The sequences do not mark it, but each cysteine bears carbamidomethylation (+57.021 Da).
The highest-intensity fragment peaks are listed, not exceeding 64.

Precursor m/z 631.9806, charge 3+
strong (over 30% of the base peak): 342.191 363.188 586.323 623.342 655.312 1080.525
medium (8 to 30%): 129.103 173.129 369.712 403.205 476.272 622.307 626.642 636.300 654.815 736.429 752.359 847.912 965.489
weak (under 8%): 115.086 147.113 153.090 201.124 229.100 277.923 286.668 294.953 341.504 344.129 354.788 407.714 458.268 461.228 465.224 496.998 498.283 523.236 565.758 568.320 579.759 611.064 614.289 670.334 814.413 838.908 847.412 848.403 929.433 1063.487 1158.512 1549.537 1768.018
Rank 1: SLKEQPMDDNIFISEK - 0.99
Mods: none | Elemental formula: C82H132N20O29S | Calculated monoisotopic mass: 1892.9190 Da | Mass error: +0.5 ppm | Matched intensity: 70% | Backbone bonds with an ion: 11 of 15 | Source protein: Disintegrin and metalloproteinase domain-containing protein 32 (ADAM32, Q8TC27) | Protein positions: 160-175 | Protein's organism: Homo sapiens | Neutral mass: 1892.920 Da
What each peak is: 129.103 -> y1-H2O, 147.113 -> y1, 173.129 -> a2, 201.124 -> b2, 229.100 -> int(PM), 342.191 -> b6(2+), 344.129 -> int(PMD), 363.188 -> y3, 407.714 -> b7(2+), 458.268 -> b4, 465.224 -> b8(2+), 476.272 -> y4, 579.759 -> b10(2+), 586.323 -> b5, 623.342 -> y5, 636.300 -> b11(2+), 654.815 -> y11(2+), 655.312 -> y11(2+)+i, 736.429 -> y6, 814.413 -> b7, 847.412 -> y14(2+), 929.433 -> b8, 965.489 -> y8, 1063.487 -> y9-NH3, 1080.525 -> y9, 1158.512 -> b10

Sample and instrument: Species sampled: Homo sapiens. Enzymatic digestion was performed using trypsin. Fragmentation by HCD.